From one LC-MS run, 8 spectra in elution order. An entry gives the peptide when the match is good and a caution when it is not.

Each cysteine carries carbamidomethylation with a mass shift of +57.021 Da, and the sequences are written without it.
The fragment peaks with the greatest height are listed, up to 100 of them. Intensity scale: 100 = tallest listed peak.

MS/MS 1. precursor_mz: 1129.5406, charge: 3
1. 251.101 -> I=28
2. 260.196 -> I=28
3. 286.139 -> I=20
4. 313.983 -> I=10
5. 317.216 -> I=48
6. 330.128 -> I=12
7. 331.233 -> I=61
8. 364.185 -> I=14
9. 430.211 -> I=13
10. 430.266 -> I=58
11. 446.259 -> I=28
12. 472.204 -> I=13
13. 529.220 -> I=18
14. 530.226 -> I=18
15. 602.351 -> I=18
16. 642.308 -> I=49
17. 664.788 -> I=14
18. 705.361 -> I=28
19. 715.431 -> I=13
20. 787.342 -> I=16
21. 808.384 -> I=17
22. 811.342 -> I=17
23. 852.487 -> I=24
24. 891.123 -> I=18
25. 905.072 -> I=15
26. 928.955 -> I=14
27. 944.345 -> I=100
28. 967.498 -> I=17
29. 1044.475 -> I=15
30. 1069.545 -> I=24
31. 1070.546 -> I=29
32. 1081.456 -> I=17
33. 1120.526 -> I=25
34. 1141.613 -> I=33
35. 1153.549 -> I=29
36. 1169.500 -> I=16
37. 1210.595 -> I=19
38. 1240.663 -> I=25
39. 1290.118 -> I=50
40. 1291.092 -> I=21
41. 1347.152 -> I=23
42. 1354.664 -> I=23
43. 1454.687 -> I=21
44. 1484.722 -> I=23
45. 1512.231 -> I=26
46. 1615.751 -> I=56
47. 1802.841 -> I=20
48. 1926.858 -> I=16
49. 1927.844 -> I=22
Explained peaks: {"y23(2+)": 1290.12, "y3": 317.22, "y21(2+)": 1153.55, "b2": 251.10, "y8": 852.49, "y26(2+)": 1454.69, "IGD internal": 286.14, "y16": 1802.84, "y6": 602.35, "b3": 364.19, "y7": 715.43}
Top candidate: SYIGGSEICIGDIFAACEFSQLDHLGIDIGK isolated at M+1
Probability correct: 0.90
Elemental formula: C149H229N37O49S2; Share of listed intensity explained: 23%

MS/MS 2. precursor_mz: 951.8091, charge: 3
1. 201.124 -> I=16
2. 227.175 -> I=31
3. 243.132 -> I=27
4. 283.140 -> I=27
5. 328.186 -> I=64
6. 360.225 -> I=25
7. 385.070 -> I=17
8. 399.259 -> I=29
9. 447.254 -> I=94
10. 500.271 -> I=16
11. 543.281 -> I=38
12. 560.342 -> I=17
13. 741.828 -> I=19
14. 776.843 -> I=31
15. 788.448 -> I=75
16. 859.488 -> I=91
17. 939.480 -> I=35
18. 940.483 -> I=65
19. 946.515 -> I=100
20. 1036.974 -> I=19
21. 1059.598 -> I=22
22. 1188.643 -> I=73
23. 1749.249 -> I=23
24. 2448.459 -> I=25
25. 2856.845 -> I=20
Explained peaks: {"y9": 946.52, "y4": 447.25, "y8": 859.49, "y7": 788.45, "y11": 1188.64, "b3": 328.19, "IE internal": 243.13, "y3": 360.23, "y10": 1059.60, "y5": 560.34, "LS internal": 201.12}
Top candidate: LVDVSYGGEN(deam)GFNQAIELSAEVLSNVK
Probability correct: 0.70
Also possible: LVDVSYGGENGFN(deam)QAIELSAEVLSNVK [0.15]

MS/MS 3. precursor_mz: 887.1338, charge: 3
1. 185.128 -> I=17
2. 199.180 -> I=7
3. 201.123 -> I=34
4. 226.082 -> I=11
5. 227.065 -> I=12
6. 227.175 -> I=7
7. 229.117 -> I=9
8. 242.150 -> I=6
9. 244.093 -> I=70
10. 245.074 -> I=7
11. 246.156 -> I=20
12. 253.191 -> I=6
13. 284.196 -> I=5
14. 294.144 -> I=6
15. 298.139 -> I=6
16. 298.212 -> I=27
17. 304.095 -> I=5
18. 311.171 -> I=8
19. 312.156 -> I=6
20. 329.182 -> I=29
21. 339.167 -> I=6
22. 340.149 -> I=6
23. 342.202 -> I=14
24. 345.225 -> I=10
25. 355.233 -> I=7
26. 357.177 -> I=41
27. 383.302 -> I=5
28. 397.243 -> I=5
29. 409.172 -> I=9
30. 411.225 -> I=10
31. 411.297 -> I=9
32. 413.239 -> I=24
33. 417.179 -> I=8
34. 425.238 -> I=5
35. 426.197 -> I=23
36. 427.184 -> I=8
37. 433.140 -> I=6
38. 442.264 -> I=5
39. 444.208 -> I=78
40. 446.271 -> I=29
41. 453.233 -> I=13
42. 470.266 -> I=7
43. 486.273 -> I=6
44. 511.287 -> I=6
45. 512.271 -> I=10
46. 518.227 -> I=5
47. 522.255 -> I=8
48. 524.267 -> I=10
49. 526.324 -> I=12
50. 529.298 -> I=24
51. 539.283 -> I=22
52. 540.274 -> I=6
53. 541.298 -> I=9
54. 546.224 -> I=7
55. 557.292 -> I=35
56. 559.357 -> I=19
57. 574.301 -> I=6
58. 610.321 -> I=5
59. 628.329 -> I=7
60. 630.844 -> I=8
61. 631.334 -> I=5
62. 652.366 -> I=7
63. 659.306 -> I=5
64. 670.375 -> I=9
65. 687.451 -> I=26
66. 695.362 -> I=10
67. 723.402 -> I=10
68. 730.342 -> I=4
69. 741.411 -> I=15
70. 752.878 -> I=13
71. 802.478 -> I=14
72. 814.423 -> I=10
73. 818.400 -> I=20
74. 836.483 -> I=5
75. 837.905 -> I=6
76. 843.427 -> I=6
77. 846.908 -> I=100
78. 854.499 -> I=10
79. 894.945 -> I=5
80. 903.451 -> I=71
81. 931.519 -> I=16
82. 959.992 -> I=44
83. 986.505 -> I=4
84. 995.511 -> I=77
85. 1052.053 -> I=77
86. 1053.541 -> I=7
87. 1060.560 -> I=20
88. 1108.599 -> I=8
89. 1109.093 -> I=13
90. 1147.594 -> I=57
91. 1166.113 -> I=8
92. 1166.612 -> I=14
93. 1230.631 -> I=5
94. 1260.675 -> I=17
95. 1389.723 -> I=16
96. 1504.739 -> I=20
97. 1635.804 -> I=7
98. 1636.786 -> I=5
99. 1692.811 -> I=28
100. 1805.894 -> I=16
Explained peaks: none
Top candidate: unidentified

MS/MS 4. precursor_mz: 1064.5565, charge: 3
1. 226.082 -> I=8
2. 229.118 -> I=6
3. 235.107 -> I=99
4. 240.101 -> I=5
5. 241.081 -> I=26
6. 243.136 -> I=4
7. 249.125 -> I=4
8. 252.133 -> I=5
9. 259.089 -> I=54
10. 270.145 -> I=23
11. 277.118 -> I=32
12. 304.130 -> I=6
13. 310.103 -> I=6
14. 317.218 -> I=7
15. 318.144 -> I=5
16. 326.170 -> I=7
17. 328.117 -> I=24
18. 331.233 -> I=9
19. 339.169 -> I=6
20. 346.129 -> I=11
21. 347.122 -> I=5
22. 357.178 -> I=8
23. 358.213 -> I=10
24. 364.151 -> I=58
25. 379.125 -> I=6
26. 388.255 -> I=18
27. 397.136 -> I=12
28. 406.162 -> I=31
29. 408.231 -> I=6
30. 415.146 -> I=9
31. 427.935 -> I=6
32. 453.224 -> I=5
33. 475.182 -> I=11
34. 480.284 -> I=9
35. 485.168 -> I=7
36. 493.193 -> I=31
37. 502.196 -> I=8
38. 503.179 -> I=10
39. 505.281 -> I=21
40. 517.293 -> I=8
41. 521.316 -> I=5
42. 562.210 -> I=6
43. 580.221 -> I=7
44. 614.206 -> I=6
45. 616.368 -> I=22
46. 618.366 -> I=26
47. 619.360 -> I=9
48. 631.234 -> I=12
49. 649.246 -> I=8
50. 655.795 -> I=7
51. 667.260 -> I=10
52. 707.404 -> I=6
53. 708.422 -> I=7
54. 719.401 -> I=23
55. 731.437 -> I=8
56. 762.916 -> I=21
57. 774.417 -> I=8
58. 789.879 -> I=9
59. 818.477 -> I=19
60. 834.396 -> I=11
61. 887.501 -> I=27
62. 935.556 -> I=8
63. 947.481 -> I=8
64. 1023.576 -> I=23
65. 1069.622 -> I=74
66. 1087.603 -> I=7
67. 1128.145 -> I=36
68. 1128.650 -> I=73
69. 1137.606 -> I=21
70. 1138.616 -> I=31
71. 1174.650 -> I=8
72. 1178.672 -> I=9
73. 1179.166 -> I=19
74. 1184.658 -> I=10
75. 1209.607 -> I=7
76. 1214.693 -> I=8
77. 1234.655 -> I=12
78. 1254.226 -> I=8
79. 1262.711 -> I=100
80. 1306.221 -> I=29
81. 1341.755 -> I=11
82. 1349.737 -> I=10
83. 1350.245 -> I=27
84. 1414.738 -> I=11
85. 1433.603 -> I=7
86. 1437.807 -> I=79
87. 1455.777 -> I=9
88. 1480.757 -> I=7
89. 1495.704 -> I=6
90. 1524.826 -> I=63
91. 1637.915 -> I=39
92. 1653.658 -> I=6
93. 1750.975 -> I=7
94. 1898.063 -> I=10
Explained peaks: {"y24(2+)": 1262.71, "b2": 235.11, "y14": 1437.81, "y10": 1069.62, "y21(2+) iso1": 1128.65, "y15": 1524.83, "b3": 364.15, "y16": 1637.92, "y21(2+)": 1128.15, "FE internal": 277.12, "b4": 493.19, "FEE internal": 406.16, "y25(2+)": 1306.22, "y26(2+) iso1": 1350.25, "PIFFI internal": 618.37, "y14(2+)": 719.40, "PAT internal": 270.15, "y6": 616.37, "PIFF internal": 505.28, "y15(2+)": 762.92, "y22(2+) iso1": 1179.17, "y4": 388.26, "b4-18": 475.18, "y11": 1184.66, "y26(2+)": 1349.74, "b6": 667.26, "PIF internal": 358.21, "y18": 1898.06, "y22(2+)": 1178.67, "PATPI internal": 480.28, "SPAT internal": 357.18, "b6-18": 649.25, "y5": 517.29, "b5": 580.22, "y3": 317.22, "y17": 1750.98, "DPL internal": 326.17, "VE internal": 229.12, "b5-18": 562.21, "IFF internal": 408.23, "IFFI internal": 521.32, "PAT-18 internal": 252.13, "FE-28 internal": 249.13}
Top candidate: SFEESSPATPIFFILSPGVDPLKDVEALGK isolated at M+1
Probability correct: 0.99
Elemental formula: C148H228N32O46; Share of listed intensity explained: 66%

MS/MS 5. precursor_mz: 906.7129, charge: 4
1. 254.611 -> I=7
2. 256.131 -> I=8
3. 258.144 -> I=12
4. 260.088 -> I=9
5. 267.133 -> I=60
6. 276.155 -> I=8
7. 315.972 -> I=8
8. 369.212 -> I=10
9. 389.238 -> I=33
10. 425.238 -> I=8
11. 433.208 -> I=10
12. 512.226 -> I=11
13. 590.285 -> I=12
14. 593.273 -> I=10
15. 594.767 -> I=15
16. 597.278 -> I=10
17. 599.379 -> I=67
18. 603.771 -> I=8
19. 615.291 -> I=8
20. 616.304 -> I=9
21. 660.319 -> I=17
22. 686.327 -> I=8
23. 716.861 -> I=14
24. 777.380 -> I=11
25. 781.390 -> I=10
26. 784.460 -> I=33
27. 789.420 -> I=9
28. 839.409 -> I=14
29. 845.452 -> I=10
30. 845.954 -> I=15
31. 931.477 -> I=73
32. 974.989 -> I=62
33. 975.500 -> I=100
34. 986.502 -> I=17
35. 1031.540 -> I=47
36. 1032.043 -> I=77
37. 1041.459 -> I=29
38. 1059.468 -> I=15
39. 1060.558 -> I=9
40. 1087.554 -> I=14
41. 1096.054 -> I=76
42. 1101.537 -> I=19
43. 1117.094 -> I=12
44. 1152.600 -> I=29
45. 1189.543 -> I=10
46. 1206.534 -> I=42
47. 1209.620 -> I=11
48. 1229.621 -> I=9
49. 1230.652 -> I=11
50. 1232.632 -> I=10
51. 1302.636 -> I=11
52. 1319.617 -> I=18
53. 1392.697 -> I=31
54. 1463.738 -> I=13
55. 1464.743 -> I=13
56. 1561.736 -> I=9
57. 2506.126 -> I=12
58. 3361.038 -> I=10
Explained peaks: {"y18(2+) iso1": 975.50, "y19(2+) iso1": 1032.04, "y20(2+)": 1096.05, "y17(2+)": 931.48, "y5": 599.38, "y18(2+)": 974.99, "y19(2+)": 1031.54, "b10": 1206.53, "y3": 389.24, "y7": 784.46, "y12": 1392.70, "y21(2+)": 1152.60, "b9-18": 1041.46, "y10": 1101.54, "b11": 1319.62, "b11(2+)": 660.32, "y9": 986.50, "b10-18(2+)": 594.77, "b9": 1059.47, "y15(2+) iso1": 845.95, "y20-17(2+)": 1087.55, "b7-18": 839.41, "b12(2+)": 716.86, "y13 iso1": 1464.74, "y13": 1463.74, "y2-18": 258.14, "y15(2+)": 845.45, "b13(2+)": 781.39, "b5-18": 597.28, "b13": 1561.74, "y11": 1229.62, "SGD internal": 260.09, "b5": 615.29, "b10(2+)": 603.77, "y2": 276.16}
Top candidate: EWNKGELDSFLIEISGDILAYKDSDGQPLLEK isolated at M+1
Probability correct: 0.99
Elemental formula: C163H252N38O55; Share of listed intensity explained: 78%

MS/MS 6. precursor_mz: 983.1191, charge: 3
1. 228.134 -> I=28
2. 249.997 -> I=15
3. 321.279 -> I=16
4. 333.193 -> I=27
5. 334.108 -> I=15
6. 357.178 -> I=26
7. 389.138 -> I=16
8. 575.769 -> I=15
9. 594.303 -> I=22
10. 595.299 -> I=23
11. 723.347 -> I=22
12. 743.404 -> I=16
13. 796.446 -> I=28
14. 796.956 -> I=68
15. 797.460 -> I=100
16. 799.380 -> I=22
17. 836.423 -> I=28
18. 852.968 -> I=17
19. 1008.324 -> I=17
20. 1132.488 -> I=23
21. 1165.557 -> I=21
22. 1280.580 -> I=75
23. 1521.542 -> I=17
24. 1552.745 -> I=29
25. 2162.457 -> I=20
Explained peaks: {"y10": 1280.58, "y6": 836.42, "b2": 228.13, "y2": 333.19, "b3": 357.18, "b10": 1132.49, "y4": 594.30, "b7": 799.38, "y5": 723.35, "y9": 1165.56, "ADM(ox) internal": 334.11}
Top candidate: NLEEEALADM(ox)YVSAIDDDVLENFWK isolated at M+2
Probability correct: 0.90
Elemental formula: C130H193N29O47S; Share of listed intensity explained: 44%

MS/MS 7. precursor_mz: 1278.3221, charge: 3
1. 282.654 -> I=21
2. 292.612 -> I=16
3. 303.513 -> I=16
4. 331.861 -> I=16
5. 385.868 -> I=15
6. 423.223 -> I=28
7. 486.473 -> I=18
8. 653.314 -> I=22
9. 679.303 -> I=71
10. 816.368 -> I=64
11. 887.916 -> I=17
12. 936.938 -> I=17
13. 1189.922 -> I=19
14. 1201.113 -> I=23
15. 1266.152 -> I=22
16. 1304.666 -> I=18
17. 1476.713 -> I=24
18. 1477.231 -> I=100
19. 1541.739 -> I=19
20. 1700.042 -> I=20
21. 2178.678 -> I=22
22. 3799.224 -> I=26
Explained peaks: {"y5": 679.30, "y6": 816.37, "LPDP internal": 423.22, "y24(2+)": 1476.71, "y20(2+)": 1201.11, "PDPLTE internal": 653.31}
Top candidate: LLPDPLTEPYYQPPYTLVLEMTDILVHPEYDR isolated at M+2
Probability correct: 0.35
Also possible: LLPDPLTEPYYQ(deam)PPYTLVLEMTDILVHPEYDR isolated at M+1 [0.20]

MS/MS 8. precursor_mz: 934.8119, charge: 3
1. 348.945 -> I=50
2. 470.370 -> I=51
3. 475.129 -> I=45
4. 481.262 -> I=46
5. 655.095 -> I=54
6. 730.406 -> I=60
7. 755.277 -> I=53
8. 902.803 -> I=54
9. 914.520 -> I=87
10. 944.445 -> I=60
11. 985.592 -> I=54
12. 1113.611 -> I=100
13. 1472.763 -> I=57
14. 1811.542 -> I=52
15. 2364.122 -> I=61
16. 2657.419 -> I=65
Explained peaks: {"y10": 1113.61, "y8": 914.52, "y6": 730.41}
Top candidate: VSGPEPGYVTTPICMVQAAIAILEER isolated at M+1
Probability correct: 0.60

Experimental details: Sampled organism(s): Trichoplax sp. H2. Metaproteomics of whole Trichoplax H2 animals hosting two intracellular bacterial symbionts. Pooled samples of 10 or 30 individuals were analysed to characterise symbiont physiology. No experimental contrast between conditions is designed. Sample details: material: whole animals. The protease here was trypsin. Fragmentation: HCD; instrument: Q Exactive.